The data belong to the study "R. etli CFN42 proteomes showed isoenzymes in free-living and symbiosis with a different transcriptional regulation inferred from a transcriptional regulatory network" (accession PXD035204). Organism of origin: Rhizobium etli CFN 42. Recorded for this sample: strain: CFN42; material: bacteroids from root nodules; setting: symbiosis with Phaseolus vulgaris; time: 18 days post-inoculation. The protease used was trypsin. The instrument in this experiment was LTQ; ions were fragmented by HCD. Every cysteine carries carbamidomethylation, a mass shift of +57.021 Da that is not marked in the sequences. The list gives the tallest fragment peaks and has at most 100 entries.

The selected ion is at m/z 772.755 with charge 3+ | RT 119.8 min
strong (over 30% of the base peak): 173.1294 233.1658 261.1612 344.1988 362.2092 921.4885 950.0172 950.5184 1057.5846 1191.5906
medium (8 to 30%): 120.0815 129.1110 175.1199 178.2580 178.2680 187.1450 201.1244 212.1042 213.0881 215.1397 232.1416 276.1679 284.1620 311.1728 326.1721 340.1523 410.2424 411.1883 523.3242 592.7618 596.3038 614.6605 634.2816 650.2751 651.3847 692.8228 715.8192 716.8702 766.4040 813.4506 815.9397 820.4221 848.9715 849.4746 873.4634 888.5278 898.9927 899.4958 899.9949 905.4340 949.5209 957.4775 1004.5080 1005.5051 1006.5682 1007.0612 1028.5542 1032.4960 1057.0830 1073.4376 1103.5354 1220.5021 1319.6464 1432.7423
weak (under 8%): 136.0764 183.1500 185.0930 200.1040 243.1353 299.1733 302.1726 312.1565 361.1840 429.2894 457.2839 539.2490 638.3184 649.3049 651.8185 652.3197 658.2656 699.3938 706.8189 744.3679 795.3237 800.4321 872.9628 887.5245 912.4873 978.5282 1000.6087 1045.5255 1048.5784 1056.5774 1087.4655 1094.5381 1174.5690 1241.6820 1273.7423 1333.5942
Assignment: FLTLPNVVLQPHHGSGTIETR (confidence 0.99)
Mods: none | Chemical formula: C104H166N30O30 | Theoretical neutral mass: 2315.2386 Da | Matched intensity: 37% | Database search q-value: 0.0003 | Protein: Probable D-2-hydroxyacid dehydrogensase protein (RHE_PC00143, Q2K1I6) | Protein positions: 252-272 | Precursor neutral mass: 2315.243 Da | Order not fixed by the main ion series: F1-L2, G14-T17, I18-E19
Assignments:
175.12 → y1
276.17 → y2
820.42 → y8
957.48 → y9
1094.54 → y10
1191.59 → y11
596.30 → y11^2+
1319.65 → y12
1432.74 → y13
716.87 → y13^2+
766.40 → y14^2+
815.94 → y15^2+
872.96 → y16^2+
921.49 → y17^2+
1028.55 → y19^2+
261.16 → b2
362.21 → b3
899.99 → b17^2+
1174.57 → y11-NH3
651.82 → y12-NH3^2+
912.49 → y17-H2O^2+
344.20 → b3-H2O
457.28 → b4-H2O
233.17 → a2
311.17 → internal-PNV
410.24 → internal-PNVV
523.32 → internal-PNVVL
651.38 → internal-PNVVLQ
120.08 → F immonium
652.32 → y12-NH3^2+ isotope